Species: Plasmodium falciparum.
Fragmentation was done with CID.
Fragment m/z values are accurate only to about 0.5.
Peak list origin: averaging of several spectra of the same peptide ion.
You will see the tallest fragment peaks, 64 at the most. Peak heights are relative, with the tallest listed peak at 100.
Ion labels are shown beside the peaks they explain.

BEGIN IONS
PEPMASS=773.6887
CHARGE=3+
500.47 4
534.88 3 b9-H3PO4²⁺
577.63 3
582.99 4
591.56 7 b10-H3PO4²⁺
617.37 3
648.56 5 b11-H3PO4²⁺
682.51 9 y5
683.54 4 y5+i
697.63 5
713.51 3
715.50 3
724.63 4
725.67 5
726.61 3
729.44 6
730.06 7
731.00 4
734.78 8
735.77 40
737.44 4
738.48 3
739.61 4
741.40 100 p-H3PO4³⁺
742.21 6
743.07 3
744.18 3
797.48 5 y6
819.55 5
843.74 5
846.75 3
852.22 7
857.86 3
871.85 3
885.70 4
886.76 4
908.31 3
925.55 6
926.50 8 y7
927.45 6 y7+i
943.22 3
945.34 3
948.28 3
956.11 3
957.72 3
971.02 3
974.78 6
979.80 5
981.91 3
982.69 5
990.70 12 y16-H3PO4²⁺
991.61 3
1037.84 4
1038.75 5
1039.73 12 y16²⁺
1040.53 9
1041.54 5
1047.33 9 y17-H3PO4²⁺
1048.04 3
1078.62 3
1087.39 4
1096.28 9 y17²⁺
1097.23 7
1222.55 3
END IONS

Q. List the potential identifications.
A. {"KIDLFHMNS[+79.9663]LNEDYSWVK": "firm"}

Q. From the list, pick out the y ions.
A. y5, y6, y7, y16 and y17.

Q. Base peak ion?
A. The signal at m/z 741.40 is annotated p-H3PO4³⁺: the whole peptide after loss of phosphoric acid.

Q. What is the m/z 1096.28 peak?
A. m/z 1096.28 corresponds to y17²⁺, i.e. the last 17 residues (IDLFHMNSLNEDYSWVK), charge 2+.